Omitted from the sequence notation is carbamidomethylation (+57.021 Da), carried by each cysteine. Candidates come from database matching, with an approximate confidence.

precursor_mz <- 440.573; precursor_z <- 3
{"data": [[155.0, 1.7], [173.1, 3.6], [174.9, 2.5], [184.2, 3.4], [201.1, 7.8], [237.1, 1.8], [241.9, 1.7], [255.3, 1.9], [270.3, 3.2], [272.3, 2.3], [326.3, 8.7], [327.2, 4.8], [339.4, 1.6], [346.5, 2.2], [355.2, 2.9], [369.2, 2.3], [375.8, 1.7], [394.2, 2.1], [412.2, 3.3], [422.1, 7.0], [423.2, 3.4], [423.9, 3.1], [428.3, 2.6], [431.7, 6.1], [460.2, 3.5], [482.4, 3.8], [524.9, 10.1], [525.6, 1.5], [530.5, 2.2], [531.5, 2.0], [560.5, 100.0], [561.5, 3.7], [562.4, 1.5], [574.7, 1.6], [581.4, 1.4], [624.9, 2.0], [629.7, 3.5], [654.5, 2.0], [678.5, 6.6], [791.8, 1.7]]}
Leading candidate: AEAEGALPVLGHR [secure]
Modifications: none | Molecular formula: C57H94N18O18 | Measured neutral mass: 1318.697 Da
Explained peaks:
y3	369.2
y4	482.4
y6	678.5
y9^2+	460.2
y10^2+	524.9
y11^2+	560.5
y12^2+	624.9
b2	201.1
b3	272.3
a2	173.1

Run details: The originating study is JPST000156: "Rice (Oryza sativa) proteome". Sampled organism(s): Oryza sativa. Sample details: material: undifferentiated cultured cells; extract: tryptic digest. Digestion enzyme: trypsin. MS used: LTQ Orbitrap. MS2 resolution: low (0.5 m/z tolerance).